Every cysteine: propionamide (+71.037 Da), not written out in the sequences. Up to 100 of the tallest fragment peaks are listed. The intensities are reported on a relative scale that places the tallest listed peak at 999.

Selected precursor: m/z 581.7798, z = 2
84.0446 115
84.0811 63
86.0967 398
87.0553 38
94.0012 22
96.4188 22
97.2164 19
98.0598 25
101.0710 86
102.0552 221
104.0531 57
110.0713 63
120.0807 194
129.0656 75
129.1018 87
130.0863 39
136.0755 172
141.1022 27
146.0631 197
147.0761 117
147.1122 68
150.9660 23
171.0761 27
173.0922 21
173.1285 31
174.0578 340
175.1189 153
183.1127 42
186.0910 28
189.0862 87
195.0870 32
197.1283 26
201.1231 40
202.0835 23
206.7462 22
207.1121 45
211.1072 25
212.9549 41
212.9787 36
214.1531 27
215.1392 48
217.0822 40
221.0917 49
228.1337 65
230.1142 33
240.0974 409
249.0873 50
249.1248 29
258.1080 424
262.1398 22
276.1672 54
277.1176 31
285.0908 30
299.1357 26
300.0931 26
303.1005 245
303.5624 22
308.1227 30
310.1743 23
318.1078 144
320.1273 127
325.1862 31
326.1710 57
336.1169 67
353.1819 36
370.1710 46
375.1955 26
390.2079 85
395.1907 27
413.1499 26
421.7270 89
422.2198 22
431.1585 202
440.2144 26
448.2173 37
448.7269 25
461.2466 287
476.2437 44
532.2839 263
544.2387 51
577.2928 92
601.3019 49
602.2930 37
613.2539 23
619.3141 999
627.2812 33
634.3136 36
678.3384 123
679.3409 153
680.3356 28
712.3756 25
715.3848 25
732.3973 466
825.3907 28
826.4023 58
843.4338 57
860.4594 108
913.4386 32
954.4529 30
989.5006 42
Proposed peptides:
1. (+42.01)-MEQLSAANTR (confidence 99%)
Explained intensity: 63% | Backbone bonds with an ion: 9 of 9 | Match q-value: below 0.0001 | Protein match: Leukocyte elastase inhibitor (SERPINB1, Q1JPB0) | Neutral mass: 1161.545 Da
Annotation: 175.1189: y1; 276.1672: y2; 390.2079: y3; 461.2466: y4; 532.2839: y5; 619.3141: y6; 732.3973: y7; 860.4594: y8; 989.5006: y9; 174.0578: b1; 303.1005: b2; 431.1585: b3; 544.2387: b4; 601.3019: y6-H2O; 602.2930: y6-NH3; 843.4338: y8-NH3; 421.7270: y8-H2O^2+; 422.2198: y8-NH3^2+; 285.0908: b2-H2O; 413.1499: b3-H2O; 146.0631: a1; 173.1285: LS-CO internal; 183.1127: LS-H2O internal; 201.1231: LS internal; 230.1142: SAA internal; 240.0974: EQ-H2O internal; 258.1080: EQ internal; 84.0446: E-H2O immonium; 86.0967: L/I immonium; 87.0553: N immonium; 101.0710: Q immonium; 102.0552: E immonium; 104.0531: M immonium

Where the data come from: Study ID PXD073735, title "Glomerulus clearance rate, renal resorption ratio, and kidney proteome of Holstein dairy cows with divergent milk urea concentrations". The sample was prepared from Bos taurus. Experimental condition: strain: German Holstein; material: kidney cortex and medulla; medium: total mixed ration, 15% crude protein. Proteins were digested with trypsin. Instrument used: Q Exactive HF.